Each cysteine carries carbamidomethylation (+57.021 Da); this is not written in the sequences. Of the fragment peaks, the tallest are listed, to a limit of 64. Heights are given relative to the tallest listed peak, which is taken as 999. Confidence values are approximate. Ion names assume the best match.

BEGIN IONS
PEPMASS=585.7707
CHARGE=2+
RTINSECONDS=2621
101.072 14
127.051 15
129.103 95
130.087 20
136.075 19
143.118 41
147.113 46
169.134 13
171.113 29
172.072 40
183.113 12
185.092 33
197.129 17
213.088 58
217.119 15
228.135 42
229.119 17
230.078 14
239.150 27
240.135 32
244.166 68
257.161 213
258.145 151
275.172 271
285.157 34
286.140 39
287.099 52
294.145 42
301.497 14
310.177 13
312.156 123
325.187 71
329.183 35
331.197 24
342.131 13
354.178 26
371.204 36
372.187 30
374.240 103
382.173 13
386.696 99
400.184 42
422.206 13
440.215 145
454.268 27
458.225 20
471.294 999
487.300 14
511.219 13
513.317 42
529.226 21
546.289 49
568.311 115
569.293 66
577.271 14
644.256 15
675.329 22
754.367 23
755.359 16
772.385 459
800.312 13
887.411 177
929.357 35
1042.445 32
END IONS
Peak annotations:
ion	m/z
y1 +K	147.113
y2 +Y	310.177
y6	800.312
y7 +E	929.357
y8 +L	1042.445
y1-H2O	129.103
y1-NH3	130.087
Imm-Y	136.075
Sequence: KLEEDDMYK, probability 90%
Monoisotopic mass: 1169.5274 Da; Backbone bonds with an ion: 5 of 8; Protein match: Multidrug resistance-associated protein 4 (ABCC4, A0A165EAY6); Organism: Gallus gallus; Neutral mass: 1169.527 Da
Likely interfering peptide: GGGLDPETNSPK/2 at m/z 586.28, with b3 172.072, y2 244.166, b4 285.157, y3 331.197, b5 400.184, y5 546.289, y6 675.329, y7 772.385, y8 887.411

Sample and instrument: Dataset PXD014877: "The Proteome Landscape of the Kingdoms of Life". Recorded for this sample: organism: Gallus gallus; fraction: high-pH fraction 7. Proteolysis was carried out with trypsin. The fragmentation method was HCD, and the measurements were made on Q Exactive.